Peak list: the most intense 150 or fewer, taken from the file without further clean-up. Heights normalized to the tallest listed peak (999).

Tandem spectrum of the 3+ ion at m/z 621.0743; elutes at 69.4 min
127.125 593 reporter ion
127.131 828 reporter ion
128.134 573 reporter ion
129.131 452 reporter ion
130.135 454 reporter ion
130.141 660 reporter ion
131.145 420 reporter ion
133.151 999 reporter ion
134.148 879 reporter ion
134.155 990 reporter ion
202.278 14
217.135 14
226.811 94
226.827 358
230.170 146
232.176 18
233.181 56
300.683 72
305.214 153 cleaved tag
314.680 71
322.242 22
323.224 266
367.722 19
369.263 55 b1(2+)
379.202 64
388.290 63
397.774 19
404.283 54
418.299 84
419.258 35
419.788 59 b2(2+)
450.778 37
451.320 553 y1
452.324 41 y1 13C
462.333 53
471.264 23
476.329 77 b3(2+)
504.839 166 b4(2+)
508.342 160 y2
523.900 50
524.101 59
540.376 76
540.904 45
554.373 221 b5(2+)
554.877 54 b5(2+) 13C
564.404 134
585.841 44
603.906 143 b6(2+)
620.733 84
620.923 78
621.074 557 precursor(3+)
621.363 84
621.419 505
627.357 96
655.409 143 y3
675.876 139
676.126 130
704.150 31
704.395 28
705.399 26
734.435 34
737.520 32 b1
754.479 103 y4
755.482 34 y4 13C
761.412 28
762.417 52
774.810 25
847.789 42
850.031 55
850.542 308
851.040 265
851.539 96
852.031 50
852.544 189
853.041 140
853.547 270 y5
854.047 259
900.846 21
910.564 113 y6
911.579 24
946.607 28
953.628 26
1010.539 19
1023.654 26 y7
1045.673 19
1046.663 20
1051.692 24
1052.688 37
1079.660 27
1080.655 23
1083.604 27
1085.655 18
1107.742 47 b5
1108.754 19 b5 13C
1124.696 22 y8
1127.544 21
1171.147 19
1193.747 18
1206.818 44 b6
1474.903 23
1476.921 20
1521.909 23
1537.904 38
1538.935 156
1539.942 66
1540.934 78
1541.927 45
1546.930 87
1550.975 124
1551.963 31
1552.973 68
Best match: (+304.21)-K(+304.21)TIGVVFGK(+304.21) [near certain, 99%]
Molecular formula: C69[13C]21H152N14[15N]6O20; Calculated mass: 1860.2018 Da; Error: -0.4 ppm; Intensity explained: 63%; Backbone bonds with an ion: 8 of 8; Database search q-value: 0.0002; Precursor neutral mass: 1860.201 Da; Order taken from the database: none

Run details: For digestion, trypsin was used. Data were collected on Orbitrap Fusion Lumos.